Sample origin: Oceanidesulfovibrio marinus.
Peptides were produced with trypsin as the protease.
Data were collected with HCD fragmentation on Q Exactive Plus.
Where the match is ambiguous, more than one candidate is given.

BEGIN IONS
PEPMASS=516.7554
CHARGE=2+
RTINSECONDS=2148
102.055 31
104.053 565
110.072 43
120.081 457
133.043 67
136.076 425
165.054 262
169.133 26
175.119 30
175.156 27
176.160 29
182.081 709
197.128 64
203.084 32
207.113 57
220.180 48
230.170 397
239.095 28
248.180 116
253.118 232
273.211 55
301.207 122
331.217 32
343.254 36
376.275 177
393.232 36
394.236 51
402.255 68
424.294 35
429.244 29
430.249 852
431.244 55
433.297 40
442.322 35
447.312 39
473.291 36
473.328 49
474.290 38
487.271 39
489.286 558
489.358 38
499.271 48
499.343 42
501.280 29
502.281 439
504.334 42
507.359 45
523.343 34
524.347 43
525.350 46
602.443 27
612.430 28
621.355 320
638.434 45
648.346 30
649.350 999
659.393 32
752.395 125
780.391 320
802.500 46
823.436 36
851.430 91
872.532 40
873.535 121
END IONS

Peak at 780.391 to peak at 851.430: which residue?
Observed difference: 71.039. Matching residue: alanine (A). Residue mass: 71.037.

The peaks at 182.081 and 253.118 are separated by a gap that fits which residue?
They sit 71.037 apart, and that matches alanine (A) (residue mass 71.037).

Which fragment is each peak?
182.081 y1 +Y | 253.118 y2 +A | 331.217 b1 +[TMT6plex]-T | 502.281 b3 +GN | 649.350 b4 +F | 780.391 b5 +M | 851.430 b6 +A | 474.290 a3 | 621.355 a4 | 752.395 a5 | 823.436 a6 | 203.084 int MA | 104.053 imm M | 120.081 imm F | 136.076 imm Y | 230.170 tag ion

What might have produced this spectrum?
[TMT6plex]-TGNFMAY
Reliability: fairly confident

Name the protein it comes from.
Acetylornithine aminotransferase (argD, A0A6P1ZEB4), residues 234 to 240.